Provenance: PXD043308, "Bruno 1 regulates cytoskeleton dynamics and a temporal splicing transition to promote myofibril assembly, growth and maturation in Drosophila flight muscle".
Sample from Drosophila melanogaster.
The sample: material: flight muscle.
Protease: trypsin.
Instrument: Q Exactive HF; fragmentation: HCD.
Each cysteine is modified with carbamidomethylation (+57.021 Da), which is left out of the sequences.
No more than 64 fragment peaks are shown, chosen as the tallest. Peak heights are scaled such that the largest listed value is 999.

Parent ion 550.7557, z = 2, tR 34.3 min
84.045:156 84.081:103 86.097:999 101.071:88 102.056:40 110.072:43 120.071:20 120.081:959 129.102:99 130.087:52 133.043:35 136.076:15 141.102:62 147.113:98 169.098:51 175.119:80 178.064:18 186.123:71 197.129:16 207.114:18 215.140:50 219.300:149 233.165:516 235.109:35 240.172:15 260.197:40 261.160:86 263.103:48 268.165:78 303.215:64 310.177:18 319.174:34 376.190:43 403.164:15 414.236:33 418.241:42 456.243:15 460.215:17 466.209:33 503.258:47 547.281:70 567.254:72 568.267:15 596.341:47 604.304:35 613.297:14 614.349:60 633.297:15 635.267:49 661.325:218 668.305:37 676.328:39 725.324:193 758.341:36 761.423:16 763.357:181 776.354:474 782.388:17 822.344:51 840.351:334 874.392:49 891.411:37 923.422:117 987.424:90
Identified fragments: y1 175.119; y3 319.174; y4 466.209; y5 567.254; y6 668.305; y7 725.324; y8 840.351; y9 987.424; b2 261.160; b3 376.190; y5-64 503.258; y6-64 604.304; y7-64 661.325; y8-64 776.354; y8-18 822.344; y9-64 923.422; a2 233.165; int(FN(deam)-28) 235.109; int(FN(deam)) 263.103; imm(L/I) 86.097; imm(F) 120.081
Proposed peptide: IFN(deam)GTTM(ox)SGR
ID confidence: firm, 99%
Not ruled out: none
Molecular formula: C45H73N13O17S | Monoisotopic mass: 1099.4968 Da | Precursor error: +0.0 ppm | Matched intensity: 68% | Cleavages seen: 8 of 9 | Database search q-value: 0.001 | From protein: Neb-cGP, isoform A (Neb-cGP, Q9W2U8) | Position in protein: 14-23 | Taxon: Drosophila melanogaster | Order taken from the database: S8-G9